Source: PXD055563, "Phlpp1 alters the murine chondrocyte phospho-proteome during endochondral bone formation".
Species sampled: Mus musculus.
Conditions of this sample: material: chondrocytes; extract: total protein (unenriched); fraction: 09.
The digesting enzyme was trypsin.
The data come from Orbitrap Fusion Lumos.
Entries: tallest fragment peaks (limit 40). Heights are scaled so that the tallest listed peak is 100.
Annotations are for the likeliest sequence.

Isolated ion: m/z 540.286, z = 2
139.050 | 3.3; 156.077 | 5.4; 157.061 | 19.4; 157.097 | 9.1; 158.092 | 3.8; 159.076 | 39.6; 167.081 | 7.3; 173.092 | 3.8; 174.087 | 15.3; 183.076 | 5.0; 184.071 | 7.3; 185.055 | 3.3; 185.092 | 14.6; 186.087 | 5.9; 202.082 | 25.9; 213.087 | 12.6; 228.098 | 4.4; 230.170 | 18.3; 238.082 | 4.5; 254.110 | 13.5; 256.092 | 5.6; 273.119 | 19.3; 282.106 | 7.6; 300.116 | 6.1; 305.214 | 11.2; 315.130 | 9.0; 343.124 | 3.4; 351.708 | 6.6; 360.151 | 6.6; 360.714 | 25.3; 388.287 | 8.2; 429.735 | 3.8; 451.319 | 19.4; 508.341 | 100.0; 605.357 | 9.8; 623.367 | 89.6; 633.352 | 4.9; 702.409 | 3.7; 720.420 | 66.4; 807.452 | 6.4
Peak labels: 451.319 (y(1) +K(tmtpro)) | 508.341 (y(2) +G) | 623.367 (y(3) +D) | 720.420 (y(4) +P) | 360.714 (y(4)^2) | 807.452 (y(5) +S) | 159.076 (b(2) +SA) | 273.119 (b(3) +N) | 360.151 (b(4) +S) | 605.357 (y(3)-H2O) | 702.409 (y(4)-H2O) | 351.708 (y(4)-H2O^2) | 256.092 (b(3)-NH3) | 343.124 (b(4)-NH3) | 157.097 (SP-CO internal) | 158.092 (AN-CO internal) | 167.081 (SP-H2O internal) | 174.087 (NS-CO internal) | 184.071 (NS-H2O internal) | 185.092 (SP internal) | 186.087 (AN internal) | 202.082 (NS internal) | 213.087 (PD internal) | 305.214 (intact tag)
Match: SANSPDGK(tmtpro)
Estimated probability: 99%
Modifications: a TMTpro tag on K8
Chemical formula: C38[13C]7H75N11[15N]2O17
Share of listed intensity explained: 81%
Backbone bonds with an ion: 6 of 7
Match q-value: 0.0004
Source protein: Elongation factor 2 (Eef2, P58252)
Position in protein: 276-283
Taxon: Mus musculus
Observed mass: 1078.557 Da
Order not fixed by the main ion series: S1-A2